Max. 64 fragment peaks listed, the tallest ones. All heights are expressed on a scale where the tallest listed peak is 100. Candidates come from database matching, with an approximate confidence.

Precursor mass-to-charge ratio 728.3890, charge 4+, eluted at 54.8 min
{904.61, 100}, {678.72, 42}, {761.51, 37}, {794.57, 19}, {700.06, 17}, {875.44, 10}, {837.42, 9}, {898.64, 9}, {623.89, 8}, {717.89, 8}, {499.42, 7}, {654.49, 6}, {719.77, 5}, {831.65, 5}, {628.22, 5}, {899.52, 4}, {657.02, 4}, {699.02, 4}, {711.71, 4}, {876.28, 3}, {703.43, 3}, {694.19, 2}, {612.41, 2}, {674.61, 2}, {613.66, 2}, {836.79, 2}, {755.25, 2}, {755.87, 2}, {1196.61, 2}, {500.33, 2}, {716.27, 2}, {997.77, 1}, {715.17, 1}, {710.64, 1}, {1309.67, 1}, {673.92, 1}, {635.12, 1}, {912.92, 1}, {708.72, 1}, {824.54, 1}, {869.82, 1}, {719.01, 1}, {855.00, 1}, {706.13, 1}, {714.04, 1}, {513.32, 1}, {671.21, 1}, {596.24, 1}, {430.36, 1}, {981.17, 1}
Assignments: y9^2 = 499.42 | b6-H2O = 612.41 | y20^3 = 761.51 | y21^3 = 794.57 | y23^3 = 875.44 | y24^3 = 904.61
Proposed sequence: TVSDQVIAHSQYLAERDALTGLPNRR [good]
Intensity explained: 50% | Backbone bonds with an ion: 5 of 25 | Precursor neutral mass: 2909.527 Da | Residues whose order the peaks leave open: T1-V2, D4-Q5, I7-D17, A18-R26

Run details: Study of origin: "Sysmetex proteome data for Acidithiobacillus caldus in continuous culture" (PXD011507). The biological source of the sample is Acidithiobacillus caldus. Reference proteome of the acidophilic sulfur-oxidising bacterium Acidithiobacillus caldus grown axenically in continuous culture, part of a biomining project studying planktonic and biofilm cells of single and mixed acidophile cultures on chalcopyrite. Experimental condition: strain: DSM 8584; genome: GCF_000175575.2; setting: axenic continuous culture, 38 °C; medium: Mackintosh basal salt medium with 5 mM potassium tetrathionate, pH 2.0. Digested with trypsin. The measurements used LTQ Orbitrap Elite as the mass spectrometer and CID for fragmentation. Fragment m/z values are accurate only to about 0.5.